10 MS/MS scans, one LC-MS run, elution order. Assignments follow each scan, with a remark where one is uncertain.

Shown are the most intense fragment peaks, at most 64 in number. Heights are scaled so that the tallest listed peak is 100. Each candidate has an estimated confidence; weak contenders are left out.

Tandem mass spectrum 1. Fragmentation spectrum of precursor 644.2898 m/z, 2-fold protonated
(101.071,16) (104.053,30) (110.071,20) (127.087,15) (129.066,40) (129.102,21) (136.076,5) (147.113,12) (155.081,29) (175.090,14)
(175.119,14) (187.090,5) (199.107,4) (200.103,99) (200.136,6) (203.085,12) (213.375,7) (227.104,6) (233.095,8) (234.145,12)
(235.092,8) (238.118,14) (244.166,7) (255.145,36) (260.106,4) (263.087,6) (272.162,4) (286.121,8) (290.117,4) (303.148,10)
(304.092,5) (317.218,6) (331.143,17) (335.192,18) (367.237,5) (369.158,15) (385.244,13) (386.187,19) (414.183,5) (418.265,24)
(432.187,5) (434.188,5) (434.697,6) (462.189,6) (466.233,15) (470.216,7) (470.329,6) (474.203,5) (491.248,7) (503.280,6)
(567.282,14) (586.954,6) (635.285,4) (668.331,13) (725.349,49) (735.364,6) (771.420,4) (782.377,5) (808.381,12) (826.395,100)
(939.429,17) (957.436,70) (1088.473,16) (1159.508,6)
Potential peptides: {"GAAMMTGTTMTSK": "99%"}
Elemental formula: C50H90N14O19S3
Interpreted peaks:
(101.071,16) [a2] (104.053,30) [imm M] (110.071,20) [none] (127.087,15) [none] (129.066,40) [b2] (129.102,21) [y1-18] (136.076,5) [none] (147.113,12) [y1] (155.081,29) [none] (175.090,14) [internal-AM-28]
(175.119,14) [none] (187.090,5) [none] (199.107,4) [none] (200.103,99) [b3] (200.136,6) [none] (203.085,12) [internal-AM] (213.375,7) [none] (227.104,6) [none] (233.095,8) [internal-MT] (234.145,12) [y2]
(235.092,8) [internal-MM-28] (238.118,14) [none] (244.166,7) [none] (255.145,36) [none] (260.106,4) [none] (263.087,6) [internal-MM] (272.162,4) [none] (286.121,8) [none] (290.117,4) [internal-MTG] (303.148,10) [a4]
(304.092,5) [none] (317.218,6) [none] (331.143,17) [b4] (335.192,18) [y3] (367.237,5) [none] (369.158,15) [none] (385.244,13) [none] (386.187,19) [none] (414.183,5) [none] (418.265,24) [none]
(432.187,5) [none] (434.188,5) [none] (434.697,6) [none] (462.189,6) [none] (466.233,15) [y4] (470.216,7) [y9-18^2+] (470.329,6) [none] (474.203,5) [none] (491.248,7) [none] (503.280,6) [none]
(567.282,14) [y5] (586.954,6) [none] (635.285,4) [p-18^2+] (668.331,13) [y6] (725.349,49) [y7] (735.364,6) [none] (771.420,4) [none] (782.377,5) [none] (808.381,12) [y8-18] (826.395,100) [y8]
(939.429,17) [y9-18] (957.436,70) [y9] (1088.473,16) [y10] (1159.508,6) [y11]

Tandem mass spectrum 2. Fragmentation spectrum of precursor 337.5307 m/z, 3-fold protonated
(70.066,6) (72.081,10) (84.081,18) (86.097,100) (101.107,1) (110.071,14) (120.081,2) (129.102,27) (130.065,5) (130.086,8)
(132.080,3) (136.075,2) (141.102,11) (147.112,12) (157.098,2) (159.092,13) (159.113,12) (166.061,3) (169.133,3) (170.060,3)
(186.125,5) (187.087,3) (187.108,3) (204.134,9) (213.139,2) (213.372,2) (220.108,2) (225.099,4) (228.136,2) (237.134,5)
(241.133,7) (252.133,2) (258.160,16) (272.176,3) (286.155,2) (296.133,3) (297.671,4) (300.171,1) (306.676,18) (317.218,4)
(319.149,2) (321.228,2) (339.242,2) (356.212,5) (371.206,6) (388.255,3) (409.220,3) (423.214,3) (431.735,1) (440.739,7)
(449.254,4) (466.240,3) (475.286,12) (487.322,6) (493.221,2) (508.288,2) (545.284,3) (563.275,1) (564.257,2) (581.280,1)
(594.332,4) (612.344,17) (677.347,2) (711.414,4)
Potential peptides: {"IWVHSALGK": "99%"}
Elemental formula: C48H75N13O11
Interpreted peaks:
(70.066,6) [none] (72.081,10) [imm V] (84.081,18) [imm K-17] (86.097,100) [imm L/I] (101.107,1) [imm K] (110.071,14) [imm H] (120.081,2) [none] (129.102,27) [y1-18] (130.065,5) [none] (130.086,8) [y1-17]
(132.080,3) [none] (136.075,2) [none] (141.102,11) [none] (147.112,12) [y1] (157.098,2) [none] (159.092,13) [imm W] (159.113,12) [y3^2+] (166.061,3) [none] (169.133,3) [none] (170.060,3) [none]
(186.125,5) [y2-18] (187.087,3) [none] (187.108,3) [y2-17] (204.134,9) [y2] (213.139,2) [none] (213.372,2) [none] (220.108,2) [none] (225.099,4) [internal-HS] (228.136,2) [none] (237.134,5) [internal-VH]
(241.133,7) [none] (252.133,2) [none] (258.160,16) [internal-WV-28] (272.176,3) [a2] (286.155,2) [internal-WV] (296.133,3) [internal-HSA] (297.671,4) [y6-18^2+] (300.171,1) [b2] (306.676,18) [y6^2+] (317.218,4) [y3]
(319.149,2) [none] (321.228,2) [none] (339.242,2) [none] (356.212,5) [y7^2+] (371.206,6) [none] (388.255,3) [y4] (409.220,3) [internal-HSAL] (423.214,3) [internal-WVH] (431.735,1) [none] (440.739,7) [y8-17^2+]
(449.254,4) [y8^2+] (466.240,3) [none] (475.286,12) [y5] (487.322,6) [none] (493.221,2) [none] (508.288,2) [none] (545.284,3) [none] (563.275,1) [none] (564.257,2) [none] (581.280,1) [none]
(594.332,4) [y6-18] (612.344,17) [y6] (677.347,2) [none] (711.414,4) [y7]

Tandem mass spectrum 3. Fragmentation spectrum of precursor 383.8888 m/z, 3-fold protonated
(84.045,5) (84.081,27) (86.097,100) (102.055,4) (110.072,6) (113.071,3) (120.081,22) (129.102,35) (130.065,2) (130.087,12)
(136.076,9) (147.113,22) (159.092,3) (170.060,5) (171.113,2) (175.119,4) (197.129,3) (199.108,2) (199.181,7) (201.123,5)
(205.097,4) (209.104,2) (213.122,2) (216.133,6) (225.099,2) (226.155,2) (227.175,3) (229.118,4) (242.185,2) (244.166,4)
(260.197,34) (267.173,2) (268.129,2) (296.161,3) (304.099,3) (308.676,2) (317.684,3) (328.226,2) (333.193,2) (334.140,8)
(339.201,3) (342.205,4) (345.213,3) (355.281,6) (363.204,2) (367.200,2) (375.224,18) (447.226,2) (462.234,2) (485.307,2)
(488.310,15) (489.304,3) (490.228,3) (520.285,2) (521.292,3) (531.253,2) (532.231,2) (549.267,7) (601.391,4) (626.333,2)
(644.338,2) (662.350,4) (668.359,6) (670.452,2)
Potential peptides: {"SKFGELIDLK": "99%"}
Elemental formula: C53H88N12O16
Interpreted peaks:
(84.045,5) [imm E-18] (84.081,27) [imm K-17] (86.097,100) [imm L/I] (102.055,4) [imm E] (110.072,6) [none] (113.071,3) [none] (120.081,22) [imm F] (129.102,35) [y1-18] (130.065,2) [none] (130.087,12) [y1-17]
(136.076,9) [none] (147.113,22) [y1] (159.092,3) [none] (170.060,5) [none] (171.113,2) [none] (175.119,4) [none] (197.129,3) [none] (199.108,2) [b2-17] (199.181,7) [internal-LI-28] (201.123,5) [internal-ID-28]
(205.097,4) [internal-FG] (209.104,2) [none] (213.122,2) [none] (216.133,6) [b2] (225.099,2) [none] (226.155,2) [none] (227.175,3) [internal-LI] (229.118,4) [internal-ID] (242.185,2) [y2-18] (244.166,4) [none]
(260.197,34) [y2] (267.173,2) [none] (268.129,2) [none] (296.161,3) [none] (304.099,3) [none] (308.676,2) [none] (317.684,3) [none] (328.226,2) [none] (333.193,2) [internal-KFG] (334.140,8) [internal-FGE]
(339.201,3) [none] (342.205,4) [internal-LID] (345.213,3) [none] (355.281,6) [none] (363.204,2) [b3] (367.200,2) [none] (375.224,18) [y3] (447.226,2) [internal-FGEL] (462.234,2) [internal-KFGE] (485.307,2) [none]
(488.310,15) [y4] (489.304,3) [none] (490.228,3) [none] (520.285,2) [none] (521.292,3) [none] (531.253,2) [b5-18] (532.231,2) [none] (549.267,7) [b5] (601.391,4) [y5] (626.333,2) [none]
(644.338,2) [b6-18] (662.350,4) [b6] (668.359,6) [none] (670.452,2) [none]

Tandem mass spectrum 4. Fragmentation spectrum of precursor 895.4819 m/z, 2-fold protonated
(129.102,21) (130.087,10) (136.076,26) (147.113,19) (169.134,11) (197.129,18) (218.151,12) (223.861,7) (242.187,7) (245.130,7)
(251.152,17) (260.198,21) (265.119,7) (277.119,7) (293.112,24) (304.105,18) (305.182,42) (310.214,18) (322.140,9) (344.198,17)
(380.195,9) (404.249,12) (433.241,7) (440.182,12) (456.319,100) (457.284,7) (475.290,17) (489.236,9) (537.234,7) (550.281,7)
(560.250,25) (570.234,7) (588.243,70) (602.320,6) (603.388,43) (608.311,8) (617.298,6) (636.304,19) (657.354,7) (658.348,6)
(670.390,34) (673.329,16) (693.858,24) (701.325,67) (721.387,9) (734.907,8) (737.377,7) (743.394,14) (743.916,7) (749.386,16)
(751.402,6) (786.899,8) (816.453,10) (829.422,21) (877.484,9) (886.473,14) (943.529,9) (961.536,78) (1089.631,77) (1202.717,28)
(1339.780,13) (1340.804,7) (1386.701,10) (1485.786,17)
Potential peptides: {"SAYEHIKPIFEAVSAK": "99%"}
Elemental formula: C83H128N20O24
Interpreted peaks:
(129.102,21) [y1-18] (130.087,10) [y1-17] (136.076,26) [imm Y] (147.113,19) [y1] (169.134,11) [none] (197.129,18) [none] (218.151,12) [y2] (223.861,7) [none] (242.187,7) [internal-IK] (245.130,7) [none]
(251.152,17) [internal-HI] (260.198,21) [none] (265.119,7) [internal-YE-28] (277.119,7) [internal-FE] (293.112,24) [internal-YE] (304.105,18) [none] (305.182,42) [y3] (310.214,18) [none] (322.140,9) [b3] (344.198,17) [none]
(380.195,9) [internal-EHI] (404.249,12) [y4] (433.241,7) [none] (440.182,12) [none] (456.319,100) [none] (457.284,7) [y5-18] (475.290,17) [y5] (489.236,9) [none] (537.234,7) [none] (550.281,7) [none]
(560.250,25) [a5] (570.234,7) [b5-18] (588.243,70) [b5] (602.320,6) [none] (603.388,43) [none] (608.311,8) [none] (617.298,6) [none] (636.304,19) [none] (657.354,7) [none] (658.348,6) [b11^2+]
(670.390,34) [y12^2+] (673.329,16) [a6] (693.858,24) [b12^2+] (701.325,67) [b6] (721.387,9) [none] (734.907,8) [y13^2+] (737.377,7) [none] (743.394,14) [b13^2+] (743.916,7) [none] (749.386,16) [none]
(751.402,6) [y7] (786.899,8) [b14^2+] (816.453,10) [y14^2+] (829.422,21) [b7] (877.484,9) [none] (886.473,14) [p-18^2+] (943.529,9) [y9-18] (961.536,78) [y9] (1089.631,77) [y10] (1202.717,28) [y11]
(1339.780,13) [y12] (1340.804,7) [none] (1386.701,10) [b12] (1485.786,17) [b13]

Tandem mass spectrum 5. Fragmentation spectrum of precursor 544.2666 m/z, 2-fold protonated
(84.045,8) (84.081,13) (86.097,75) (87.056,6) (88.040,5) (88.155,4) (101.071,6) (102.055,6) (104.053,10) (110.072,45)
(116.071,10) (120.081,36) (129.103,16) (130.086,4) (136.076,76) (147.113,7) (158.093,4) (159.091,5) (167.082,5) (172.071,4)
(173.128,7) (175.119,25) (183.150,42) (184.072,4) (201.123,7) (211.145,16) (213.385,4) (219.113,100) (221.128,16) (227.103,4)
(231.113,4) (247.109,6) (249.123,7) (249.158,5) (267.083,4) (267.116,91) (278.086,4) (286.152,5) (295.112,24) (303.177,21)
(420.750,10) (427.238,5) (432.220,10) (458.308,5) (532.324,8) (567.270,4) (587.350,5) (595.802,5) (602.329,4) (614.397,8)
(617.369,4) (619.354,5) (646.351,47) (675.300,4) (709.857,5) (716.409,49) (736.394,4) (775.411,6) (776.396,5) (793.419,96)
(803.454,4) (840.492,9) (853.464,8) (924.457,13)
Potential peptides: {"YMFTLEQR": "99%"}
Elemental formula: C49H74N12O14S
Interpreted peaks:
(84.045,8) [imm E-18] (84.081,13) [none] (86.097,75) [imm L/I] (87.056,6) [none] (88.040,5) [none] (88.155,4) [none] (101.071,6) [imm Q] (102.055,6) [imm E] (104.053,10) [imm M] (110.072,45) [none]
(116.071,10) [none] (120.081,36) [imm F] (129.103,16) [none] (130.086,4) [none] (136.076,76) [imm Y] (147.113,7) [none] (158.093,4) [y1-17] (159.091,5) [none] (167.082,5) [none] (172.071,4) [none]
(173.128,7) [none] (175.119,25) [y1] (183.150,42) [none] (184.072,4) [none] (201.123,7) [none] (211.145,16) [none] (213.385,4) [none] (219.113,100) [none] (221.128,16) [internal-FT-28] (227.103,4) [none]
(231.113,4) [internal-FT-18] (247.109,6) [none] (249.123,7) [internal-FT] (249.158,5) [none] (267.083,4) [none] (267.116,91) [a2] (278.086,4) [none] (286.152,5) [y2-17] (295.112,24) [b2] (303.177,21) [y2]
(420.750,10) [none] (427.238,5) [none] (432.220,10) [y3] (458.308,5) [none] (532.324,8) [none] (567.270,4) [none] (587.350,5) [none] (595.802,5) [none] (602.329,4) [none] (614.397,8) [none]
(617.369,4) [none] (619.354,5) [none] (646.351,47) [y5] (675.300,4) [none] (709.857,5) [none] (716.409,49) [none] (736.394,4) [none] (775.411,6) [y6-18] (776.396,5) [y6-17] (793.419,96) [y6]
(803.454,4) [none] (840.492,9) [none] (853.464,8) [none] (924.457,13) [y7]

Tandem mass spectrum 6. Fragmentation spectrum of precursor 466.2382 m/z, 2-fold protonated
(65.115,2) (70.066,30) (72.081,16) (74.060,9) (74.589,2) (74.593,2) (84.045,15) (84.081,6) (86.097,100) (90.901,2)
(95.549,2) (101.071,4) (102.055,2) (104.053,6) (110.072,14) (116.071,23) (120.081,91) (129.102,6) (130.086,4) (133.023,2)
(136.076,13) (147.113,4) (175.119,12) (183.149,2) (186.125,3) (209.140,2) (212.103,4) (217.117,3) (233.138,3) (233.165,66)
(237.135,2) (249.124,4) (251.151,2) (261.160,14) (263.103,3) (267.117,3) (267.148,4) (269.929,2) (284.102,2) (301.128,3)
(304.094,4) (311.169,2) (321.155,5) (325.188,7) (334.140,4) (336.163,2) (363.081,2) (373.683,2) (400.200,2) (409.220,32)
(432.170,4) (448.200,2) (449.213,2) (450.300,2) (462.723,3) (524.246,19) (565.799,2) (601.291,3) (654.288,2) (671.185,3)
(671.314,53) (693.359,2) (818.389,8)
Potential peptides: {"LFFDAYR": "98%"}
Elemental formula: C46H62N10O11
Interpreted peaks:
(65.115,2) [none] (70.066,30) [none] (72.081,16) [none] (74.060,9) [none] (74.589,2) [none] (74.593,2) [none] (84.045,15) [none] (84.081,6) [none] (86.097,100) [imm L/I] (90.901,2) [none]
(95.549,2) [none] (101.071,4) [none] (102.055,2) [none] (104.053,6) [none] (110.072,14) [none] (116.071,23) [none] (120.081,91) [imm F] (129.102,6) [none] (130.086,4) [none] (133.023,2) [none]
(136.076,13) [imm Y] (147.113,4) [none] (175.119,12) [y1] (183.149,2) [none] (186.125,3) [none] (209.140,2) [none] (212.103,4) [none] (217.117,3) [none] (233.138,3) [none] (233.165,66) [a2]
(237.135,2) [none] (249.124,4) [none] (251.151,2) [none] (261.160,14) [b2] (263.103,3) [internal-FD] (267.117,3) [none] (267.148,4) [none] (269.929,2) [none] (284.102,2) [none] (301.128,3) [none]
(304.094,4) [none] (311.169,2) [none] (321.155,5) [y2-17] (325.188,7) [none] (334.140,4) [internal-FDA] (336.163,2) [y5^2+] (363.081,2) [none] (373.683,2) [none] (400.200,2) [none] (409.220,32) [y3]
(432.170,4) [none] (448.200,2) [none] (449.213,2) [none] (450.300,2) [none] (462.723,3) [none] (524.246,19) [y4] (565.799,2) [none] (601.291,3) [none] (654.288,2) [y5-17] (671.185,3) [none]
(671.314,53) [y5] (693.359,2) [none] (818.389,8) [y6]

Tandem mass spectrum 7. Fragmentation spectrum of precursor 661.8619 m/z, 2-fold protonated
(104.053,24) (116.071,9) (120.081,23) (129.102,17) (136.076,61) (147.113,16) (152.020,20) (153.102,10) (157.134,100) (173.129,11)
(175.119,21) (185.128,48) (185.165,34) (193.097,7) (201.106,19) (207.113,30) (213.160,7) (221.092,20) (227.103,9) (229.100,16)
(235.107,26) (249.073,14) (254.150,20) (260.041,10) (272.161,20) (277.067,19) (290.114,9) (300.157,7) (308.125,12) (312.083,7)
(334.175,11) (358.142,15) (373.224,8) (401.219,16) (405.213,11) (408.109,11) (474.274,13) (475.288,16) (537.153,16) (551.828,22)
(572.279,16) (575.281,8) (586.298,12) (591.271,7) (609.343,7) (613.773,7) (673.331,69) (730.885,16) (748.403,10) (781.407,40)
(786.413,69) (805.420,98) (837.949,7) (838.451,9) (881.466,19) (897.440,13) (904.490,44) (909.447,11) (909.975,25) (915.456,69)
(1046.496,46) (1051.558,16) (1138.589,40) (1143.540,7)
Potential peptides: {"AISFVGSWSQLK": "99%"}
Elemental formula: C62H95N15O17
Interpreted peaks:
(104.053,24) [none] (116.071,9) [none] (120.081,23) [imm F] (129.102,17) [y1-18] (136.076,61) [none] (147.113,16) [y1] (152.020,20) [none] (153.102,10) [none] (157.134,100) [a2] (173.129,11) [none]
(175.119,21) [none] (185.128,48) [b2] (185.165,34) [none] (193.097,7) [none] (201.106,19) [none] (207.113,30) [none] (213.160,7) [none] (221.092,20) [none] (227.103,9) [none] (229.100,16) [none]
(235.107,26) [none] (249.073,14) [none] (254.150,20) [b3-18] (260.041,10) [none] (272.161,20) [b3] (277.067,19) [none] (290.114,9) [none] (300.157,7) [none] (308.125,12) [none] (312.083,7) [none]
(334.175,11) [internal-SFV] (358.142,15) [none] (373.224,8) [none] (401.219,16) [b4-18] (405.213,11) [none] (408.109,11) [none] (474.274,13) [none] (475.288,16) [y4] (537.153,16) [none] (551.828,22) [none]
(572.279,16) [none] (575.281,8) [none] (586.298,12) [none] (591.271,7) [none] (609.343,7) [none] (613.773,7) [none] (673.331,69) [none] (730.885,16) [none] (748.403,10) [y6] (781.407,40) [none]
(786.413,69) [none] (805.420,98) [y7] (837.949,7) [none] (838.451,9) [none] (881.466,19) [none] (897.440,13) [none] (904.490,44) [y8] (909.447,11) [none] (909.975,25) [none] (915.456,69) [none]
(1046.496,46) [b10-17] (1051.558,16) [y9] (1138.589,40) [y10] (1143.540,7) [none]

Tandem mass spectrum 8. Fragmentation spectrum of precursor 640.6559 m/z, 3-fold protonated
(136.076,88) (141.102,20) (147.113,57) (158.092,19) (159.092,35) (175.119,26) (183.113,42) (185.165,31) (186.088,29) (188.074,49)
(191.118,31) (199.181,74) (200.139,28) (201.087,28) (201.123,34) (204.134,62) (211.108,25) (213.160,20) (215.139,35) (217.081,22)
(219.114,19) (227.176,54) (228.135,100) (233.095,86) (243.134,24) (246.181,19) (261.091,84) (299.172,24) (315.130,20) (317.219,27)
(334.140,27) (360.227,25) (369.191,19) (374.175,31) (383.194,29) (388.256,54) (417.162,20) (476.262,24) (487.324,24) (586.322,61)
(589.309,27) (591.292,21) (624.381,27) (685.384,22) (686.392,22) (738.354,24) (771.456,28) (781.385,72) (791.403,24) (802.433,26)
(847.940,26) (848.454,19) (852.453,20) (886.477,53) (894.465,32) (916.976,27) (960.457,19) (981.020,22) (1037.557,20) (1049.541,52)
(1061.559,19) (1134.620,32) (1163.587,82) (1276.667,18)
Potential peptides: {"TMLTNTVVDENLVEWR": "60%"}
Interpreted peaks:
(136.076,88) [none] (141.102,20) [none] (147.113,57) [none] (158.092,19) [y1-17] (159.092,35) [imm W] (175.119,26) [y1] (183.113,42) [none] (185.165,31) [none] (186.088,29) [none] (188.074,49) [none]
(191.118,31) [none] (199.181,74) [none] (200.139,28) [none] (201.087,28) [none] (201.123,34) [none] (204.134,62) [none] (211.108,25) [none] (213.160,20) [none] (215.139,35) [none] (217.081,22) [none]
(219.114,19) [none] (227.176,54) [none] (228.135,100) [none] (233.095,86) [b2] (243.134,24) [none] (246.181,19) [none] (261.091,84) [none] (299.172,24) [none] (315.130,20) [none] (317.219,27) [none]
(334.140,27) [none] (360.227,25) [none] (369.191,19) [none] (374.175,31) [none] (383.194,29) [none] (388.256,54) [none] (417.162,20) [none] (476.262,24) [none] (487.324,24) [none] (586.322,61) [none]
(589.309,27) [y4] (591.292,21) [none] (624.381,27) [none] (685.384,22) [none] (686.392,22) [none] (738.354,24) [none] (771.456,28) [none] (781.385,72) [none] (791.403,24) [none] (802.433,26) [none]
(847.940,26) [none] (848.454,19) [none] (852.453,20) [none] (886.477,53) [none] (894.465,32) [none] (916.976,27) [none] (960.457,19) [none] (981.020,22) [none] (1037.557,20) [none] (1049.541,52) [none]
(1061.559,19) [none] (1134.620,32) [none] (1163.587,82) [none] (1276.667,18) [none]

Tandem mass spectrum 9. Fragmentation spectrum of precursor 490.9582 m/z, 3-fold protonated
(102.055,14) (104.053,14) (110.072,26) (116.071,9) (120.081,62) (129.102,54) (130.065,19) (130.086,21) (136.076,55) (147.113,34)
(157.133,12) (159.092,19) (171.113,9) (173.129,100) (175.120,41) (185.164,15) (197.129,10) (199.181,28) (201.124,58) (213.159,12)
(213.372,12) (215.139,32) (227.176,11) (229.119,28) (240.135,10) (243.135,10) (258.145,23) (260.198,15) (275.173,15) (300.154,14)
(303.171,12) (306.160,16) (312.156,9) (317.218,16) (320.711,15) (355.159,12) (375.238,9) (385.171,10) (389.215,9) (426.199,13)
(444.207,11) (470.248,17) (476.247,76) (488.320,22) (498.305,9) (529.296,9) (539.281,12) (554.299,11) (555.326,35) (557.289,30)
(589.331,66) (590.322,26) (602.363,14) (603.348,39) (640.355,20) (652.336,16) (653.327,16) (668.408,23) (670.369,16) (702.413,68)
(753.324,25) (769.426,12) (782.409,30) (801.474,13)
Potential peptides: {"LDAISGLVLISNQK": "99%"}
Elemental formula: C65H115N17O21
Interpreted peaks:
(102.055,14) [none] (104.053,14) [none] (110.072,26) [none] (116.071,9) [none] (120.081,62) [none] (129.102,54) [y1-18] (130.065,19) [none] (130.086,21) [y1-17] (136.076,55) [none] (147.113,34) [y1]
(157.133,12) [none] (159.092,19) [none] (171.113,9) [none] (173.129,100) [none] (175.120,41) [none] (185.164,15) [none] (197.129,10) [none] (199.181,28) [none] (201.124,58) [a2] (213.159,12) [none]
(213.372,12) [none] (215.139,32) [none] (227.176,11) [none] (229.119,28) [b2] (240.135,10) [none] (243.135,10) [none] (258.145,23) [y2-17] (260.198,15) [none] (275.173,15) [y2] (300.154,14) [b3]
(303.171,12) [none] (306.160,16) [none] (312.156,9) [none] (317.218,16) [none] (320.711,15) [none] (355.159,12) [none] (375.238,9) [none] (385.171,10) [none] (389.215,9) [y3] (426.199,13) [none]
(444.207,11) [none] (470.248,17) [none] (476.247,76) [y4] (488.320,22) [none] (498.305,9) [none] (529.296,9) [a6] (539.281,12) [b6-18] (554.299,11) [none] (555.326,35) [none] (557.289,30) [b6]
(589.331,66) [y5] (590.322,26) [none] (602.363,14) [none] (603.348,39) [none] (640.355,20) [none] (652.336,16) [none] (653.327,16) [none] (668.408,23) [none] (670.369,16) [b7] (702.413,68) [y6]
(753.324,25) [none] (769.426,12) [none] (782.409,30) [none] (801.474,13) [y7]

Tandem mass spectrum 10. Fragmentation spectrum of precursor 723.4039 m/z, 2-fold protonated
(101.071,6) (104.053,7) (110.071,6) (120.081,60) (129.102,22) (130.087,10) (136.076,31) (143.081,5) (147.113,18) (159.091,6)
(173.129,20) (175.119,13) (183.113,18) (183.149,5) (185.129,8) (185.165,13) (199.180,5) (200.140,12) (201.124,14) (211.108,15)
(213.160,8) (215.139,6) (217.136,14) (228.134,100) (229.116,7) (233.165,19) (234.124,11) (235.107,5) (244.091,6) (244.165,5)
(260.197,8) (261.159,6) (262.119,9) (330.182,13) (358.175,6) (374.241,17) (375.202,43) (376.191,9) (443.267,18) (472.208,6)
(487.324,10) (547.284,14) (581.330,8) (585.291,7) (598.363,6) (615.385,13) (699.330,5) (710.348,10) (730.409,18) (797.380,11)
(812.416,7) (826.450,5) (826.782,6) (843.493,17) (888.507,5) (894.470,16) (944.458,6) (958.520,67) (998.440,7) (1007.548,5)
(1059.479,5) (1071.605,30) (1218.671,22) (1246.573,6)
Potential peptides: {"LNFIDLDQLNLK": "99%"}
Elemental formula: C66H108N16O20
Interpreted peaks:
(101.071,6) [imm Q] (104.053,7) [none] (110.071,6) [none] (120.081,60) [imm F] (129.102,22) [y1-18] (130.087,10) [y1-17] (136.076,31) [none] (143.081,5) [none] (147.113,18) [y1] (159.091,6) [none]
(173.129,20) [none] (175.119,13) [none] (183.113,18) [none] (183.149,5) [none] (185.129,8) [none] (185.165,13) [none] (199.180,5) [none] (200.140,12) [a2] (201.124,14) [internal-ID-28] (211.108,15) [b2-17]
(213.160,8) [none] (215.139,6) [none] (217.136,14) [none] (228.134,100) [b2] (229.116,7) [internal-ID] (233.165,19) [internal-FI-28] (234.124,11) [internal-NF-28] (235.107,5) [none] (244.091,6) [internal-DQ] (244.165,5) [none]
(260.197,8) [y2] (261.159,6) [internal-FI] (262.119,9) [internal-NF] (330.182,13) [none] (358.175,6) [b3-17] (374.241,17) [y3] (375.202,43) [b3] (376.191,9) [none] (443.267,18) [none] (472.208,6) [none]
(487.324,10) [y4] (547.284,14) [none] (581.330,8) [none] (585.291,7) [none] (598.363,6) [none] (615.385,13) [y5] (699.330,5) [none] (710.348,10) [none] (730.409,18) [y6] (797.380,11) [none]
(812.416,7) [none] (826.450,5) [none] (826.782,6) [none] (843.493,17) [y7] (888.507,5) [none] (894.470,16) [none] (944.458,6) [none] (958.520,67) [y8] (998.440,7) [none] (1007.548,5) [none]
(1059.479,5) [none] (1071.605,30) [y9] (1218.671,22) [y10] (1246.573,6) [none]

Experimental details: This one is from Maribacter sp. MAR_2009_72. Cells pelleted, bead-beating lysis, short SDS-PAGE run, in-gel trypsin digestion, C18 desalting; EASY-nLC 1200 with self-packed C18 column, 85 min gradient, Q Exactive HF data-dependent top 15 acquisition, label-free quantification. Sample details: strain: MAR_2009_72 (DSM 29384); material: cells; medium: HaHa_100V with 0.3 g/L casamino acids; treatment: galactose; dose: 2 g/L; time: harvest at OD600 0.25. The protease here was trypsin. Spectra from Q Exactive HF, fragmentation method HCD.